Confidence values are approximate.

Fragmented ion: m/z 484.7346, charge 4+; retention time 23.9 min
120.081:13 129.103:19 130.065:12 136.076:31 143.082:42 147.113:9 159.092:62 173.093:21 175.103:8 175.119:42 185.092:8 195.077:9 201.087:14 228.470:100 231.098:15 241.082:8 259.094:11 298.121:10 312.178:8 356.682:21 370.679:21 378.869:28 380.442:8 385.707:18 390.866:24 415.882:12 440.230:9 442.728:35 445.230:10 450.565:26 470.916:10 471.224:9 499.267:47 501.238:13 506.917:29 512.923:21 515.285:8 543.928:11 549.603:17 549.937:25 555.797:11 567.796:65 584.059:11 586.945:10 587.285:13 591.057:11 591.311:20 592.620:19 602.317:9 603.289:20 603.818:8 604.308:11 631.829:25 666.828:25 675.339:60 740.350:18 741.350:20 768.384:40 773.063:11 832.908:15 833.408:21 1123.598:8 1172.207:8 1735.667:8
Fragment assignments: 175.119 = y1; 385.707 = y7++; 442.728 = y8++; 499.267 = y9++; 567.796 = y10++; 378.869 = y10+++; 631.829 = y11++; 675.339 = y12++; 450.565 = y12+++; 768.384 = y13++; 832.908 = y14++; 143.082 = b2; 666.828 = y12-NH3++; 173.093 = internal AE-CO; 201.087 = internal AE; 231.098 = internal EE-CO; 241.082 = internal EE-H2O; 259.094 = internal EE; 159.092 = imm W; 833.408 = y14++ 13C
Sequence: AAEEWSQHINGASHSRR
P(correct): 0.99
Elemental formula: C80H122N30O27
Mass error: -0.1 ppm
Share of listed intensity explained: 47%
Cleavages seen: 10 of 16
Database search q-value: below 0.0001
Neutral mass: 1934.909 Da
Residues whose order the peaks leave open: G11-R16

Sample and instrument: The analysed material came from Homo sapiens. Sample details: strain: HEK-293T; material: nuclear extract; extract: mNeonGreen-Trap immunoprecipitation. Protease used: trypsin. Measured on Orbitrap Exploris 480 (HCD).